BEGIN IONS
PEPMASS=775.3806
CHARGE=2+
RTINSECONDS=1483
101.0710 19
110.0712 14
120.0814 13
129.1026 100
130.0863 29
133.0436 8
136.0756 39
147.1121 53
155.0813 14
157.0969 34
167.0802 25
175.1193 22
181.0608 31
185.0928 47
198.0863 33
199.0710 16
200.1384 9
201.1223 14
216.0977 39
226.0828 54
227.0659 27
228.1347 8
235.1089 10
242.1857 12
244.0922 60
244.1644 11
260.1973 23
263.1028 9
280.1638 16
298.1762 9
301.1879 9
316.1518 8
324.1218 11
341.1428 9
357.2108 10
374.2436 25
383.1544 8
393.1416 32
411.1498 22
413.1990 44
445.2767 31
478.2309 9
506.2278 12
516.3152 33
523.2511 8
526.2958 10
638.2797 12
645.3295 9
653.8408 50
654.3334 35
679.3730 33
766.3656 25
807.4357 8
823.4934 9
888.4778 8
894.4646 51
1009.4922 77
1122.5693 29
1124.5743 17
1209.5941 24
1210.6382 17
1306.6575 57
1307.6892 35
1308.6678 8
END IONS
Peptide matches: {"QDPSLDSQYAANLK": "99%"}
PTMs: none
Precursor mass error: +3.0 ppm
Bond coverage: 12 of 13
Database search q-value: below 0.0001
Order not shown by the fragments: Q1-D2
Ion assignments: 147.1121 y1, 260.1973 y2, 374.2436 y3, 445.2767 y4, 516.3152 y5, 679.3730 y6, 807.4357 y7, 894.4646 y8, 1009.4922 y9, 1122.5693 y10, 1209.5941 y11, 1306.6575 y12, 653.8408 y12 2+, 244.0922 b2, 341.1428 b3, 129.1026 y1-H2O, 130.0863 y1-NH3, 242.1857 y2-H2O, 357.2108 y3-NH3, 645.3295 y12-NH3 2+, 226.0828 b2-H2O, 227.0659 b2-NH3, 324.1218 b3-NH3, 411.1498 b4-NH3, 523.2511 b5-H2O, 638.2797 b6-H2O, 101.0710 a1, 216.0977 a2, 766.3656 precursor-H2O 2+, 157.0969 int PS-CO, 167.0802 int PS-H2O, 185.0928 int PS, 200.1384 int NL-CO, 201.1223 int SL, 228.1347 int NL, 235.1089 int YA, 280.1638 int PSL-H2O, 298.1762 int PSL, 316.1518 int SLD, 413.1990 int DPSL, 136.0756 Y immonium

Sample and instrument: Species of origin: Arabidopsis thaliana. Experimental condition: strain: Col-0; material: seedling nuclei; time: 15-day-old seedlings; medium: MS medium with 1% sucrose; extract: nuclear protein extract. For digestion, trypsin was used. Source instrument: Q Exactive Plus.